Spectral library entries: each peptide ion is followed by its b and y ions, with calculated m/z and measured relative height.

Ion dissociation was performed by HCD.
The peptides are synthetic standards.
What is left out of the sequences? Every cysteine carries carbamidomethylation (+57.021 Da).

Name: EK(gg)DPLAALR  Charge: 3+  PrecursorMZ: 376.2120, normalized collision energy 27
175.119 15 y1
215.642 2 y4++
288.203 9 y2
320.711 2 y6++
359.240 34 y3
372.188 2 b2
430.277 100 y4
487.215 7 b3
543.361 6 y5
584.267 3 b4
640.414 2 y6
697.352 5 b5
768.389 1 b6

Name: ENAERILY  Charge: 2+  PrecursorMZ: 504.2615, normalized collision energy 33
182.081 100 y1
244.093 15 b2
295.165 18 y2
300.640 3 b5++
315.130 3 b3
357.182 9 b6++
564.350 27 y4
600.274 24 b5
693.393 46 y5
713.358 26 b6
764.430 93 y6
826.442 19 b7
878.473 16 y7

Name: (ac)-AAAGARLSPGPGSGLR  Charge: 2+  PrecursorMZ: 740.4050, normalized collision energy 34
175.119 2 y1
256.129 1 b3
313.151 1 b4
740.405 100 y8
827.437 2 y9
940.521 1 y10

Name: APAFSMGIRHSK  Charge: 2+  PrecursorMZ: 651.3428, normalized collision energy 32
147.113 20 y1
169.097 78 b2
234.145 14 y2
240.134 49 b3
371.204 9 y3
387.203 13 b4
458.245 8 y8++
527.305 16 y4
531.779 31 y9++
567.298 15 y10++
578.290 9 b11++
615.824 100 y11++
697.410 52 y6
828.451 33 y7
915.483 98 y8
931.482 11 b9
1062.551 68 y9
1068.541 5 b10
1133.588 63 y10
1155.573 5 b11

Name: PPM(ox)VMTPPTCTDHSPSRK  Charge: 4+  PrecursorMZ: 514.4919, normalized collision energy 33
147.113 9 y1
287.669 3 y5++
342.148 9 b3
356.198 9 y6++
441.217 53 b4
461.554 32 y12+++
464.236 3 y8++
487.299 33 y4
544.251 22 y9++
572.257 41 b5
574.331 23 y5
594.775 31 y10++
643.301 100 y11++
673.305 47 b6
691.828 54 y12++
711.390 26 y6
742.352 2 y13++
826.417 8 y7
927.464 8 y8
1087.495 4 y9
1188.543 2 y10

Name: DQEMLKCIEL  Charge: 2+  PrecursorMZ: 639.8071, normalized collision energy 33
132.102 53 y1
244.093 100 b2
261.145 9 y2
373.135 81 b3
374.229 5 y3
453.196 9 b7++
504.176 28 b4
534.259 9 y4
617.260 20 b5
662.354 23 y5
745.355 6 b6
905.386 40 b7
1018.470 15 b8
1035.521 9 y8
1147.512 5 b9

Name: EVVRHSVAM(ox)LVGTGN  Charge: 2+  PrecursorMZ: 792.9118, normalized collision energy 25
133.061 6 y1
190.082 12 y2
229.118 2 b2
291.130 10 y3
348.151 34 y4
439.746 3 b8++
447.220 20 y5
484.288 8 b4
513.263 48 b9++
560.304 10 y6
569.805 100 b10++
619.340 99 b11++
621.347 11 b5
629.322 5 y12++
647.850 46 b12++
678.856 7 y13++
698.374 46 b13++
707.339 8 y7
708.379 6 b6
726.885 36 b14++
728.390 2 y14++
778.376 11 y8
807.447 25 b7
877.445 2 y9
878.484 16 b8
964.477 3 y10
1025.520 15 b9
1101.536 4 y11
1138.604 23 b10
1237.672 40 b11
1294.694 6 b12

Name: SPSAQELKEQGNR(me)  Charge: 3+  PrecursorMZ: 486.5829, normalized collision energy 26
185.092 18 b2
189.135 1 y1
272.124 3 b3
343.161 2 b4
360.199 6 y3
373.201 4 y6++
429.743 11 y7++
471.220 2 b5
488.258 6 y4
494.265 9 y8++
549.775 12 b10++
558.294 19 y9++
593.812 25 y10++
600.262 3 b6
617.300 11 y5
637.328 100 y11++
685.855 11 y12++
713.346 2 b7
745.395 4 y6
858.479 2 y7
987.522 2 y8

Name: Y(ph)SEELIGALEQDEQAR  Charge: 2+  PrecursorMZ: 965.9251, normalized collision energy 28
175.119 5 y1
246.156 2 y2
331.069 14 b2
374.215 2 y3
460.112 5 b3
503.257 7 y4
589.154 21 b4
618.284 5 y5
702.238 21 b5
746.343 12 y6
815.322 7 b6
875.385 18 y7
943.381 6 b8
988.469 26 y8
1059.506 15 y9
1116.528 100 y10
1229.612 34 y11
1342.696 13 y12

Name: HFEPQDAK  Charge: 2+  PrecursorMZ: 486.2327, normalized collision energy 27
147.113 30 y1
218.150 100 y2
285.135 65 b2
320.148 4 b5++
333.177 10 y3
377.661 7 b6++
413.180 1 b7++
414.177 42 b3
461.235 3 y4
558.288 57 y5
639.289 8 b5
687.331 50 y6
754.315 86 b6
825.353 25 b7
834.399 78 y7